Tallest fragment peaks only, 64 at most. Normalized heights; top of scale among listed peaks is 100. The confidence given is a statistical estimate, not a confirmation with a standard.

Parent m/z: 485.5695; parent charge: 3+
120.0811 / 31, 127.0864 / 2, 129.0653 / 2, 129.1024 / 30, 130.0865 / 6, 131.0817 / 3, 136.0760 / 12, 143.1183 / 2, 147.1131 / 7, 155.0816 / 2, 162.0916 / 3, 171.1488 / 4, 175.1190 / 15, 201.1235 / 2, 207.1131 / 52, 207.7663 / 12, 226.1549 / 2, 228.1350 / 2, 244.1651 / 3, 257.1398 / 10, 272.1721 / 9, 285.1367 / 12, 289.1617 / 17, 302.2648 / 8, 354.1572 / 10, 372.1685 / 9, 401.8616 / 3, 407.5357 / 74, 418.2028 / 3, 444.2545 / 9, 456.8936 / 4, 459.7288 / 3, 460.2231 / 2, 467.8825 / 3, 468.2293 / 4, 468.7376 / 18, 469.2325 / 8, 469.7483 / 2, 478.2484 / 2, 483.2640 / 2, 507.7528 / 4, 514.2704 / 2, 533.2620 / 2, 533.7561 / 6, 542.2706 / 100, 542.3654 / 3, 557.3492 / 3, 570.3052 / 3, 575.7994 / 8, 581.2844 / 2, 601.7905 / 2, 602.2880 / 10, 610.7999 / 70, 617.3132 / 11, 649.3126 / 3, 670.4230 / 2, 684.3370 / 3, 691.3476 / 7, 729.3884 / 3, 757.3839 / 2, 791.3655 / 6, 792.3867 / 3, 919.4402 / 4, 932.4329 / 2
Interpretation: SFHFQSFRENR [99%]
Mods: none
Formula: C65H91N21O18
Theoretical neutral mass: 1453.6851 Da
Mass error: +1.1 ppm
Explained intensity: 68%
Bond coverage: 7 of 10
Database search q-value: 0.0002
Protein: Ankyrin-1 (ANK1, P16157)
Protein's organism: Homo sapiens
Residues the ladder does not order: Q5-R8
Matched peaks:
ion	m/z
immonium F	120.0811
y1	175.1190
a2	207.1131
internal FH-CO	257.1398
internal FH	285.1367
y2	289.1617
b3-H2O	354.1572
b3	372.1685
y9+++	407.5357
y3	418.2028
y7-H2O++	459.7288
y7-NH3++	460.2231
y7++	468.7376
y8-H2O++	533.2620
y8-NH3++	533.7561
y8++	542.2706
y9-H2O++	601.7905
y9-NH3++	602.2880
y9++	610.7999
y10++	684.3370
y7-NH3	919.4402

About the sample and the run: The sample is from Homo sapiens. Protein digestion was performed with trypsin. Peptides were fragmented with HCD and the spectra were recorded on Q Exactive HF.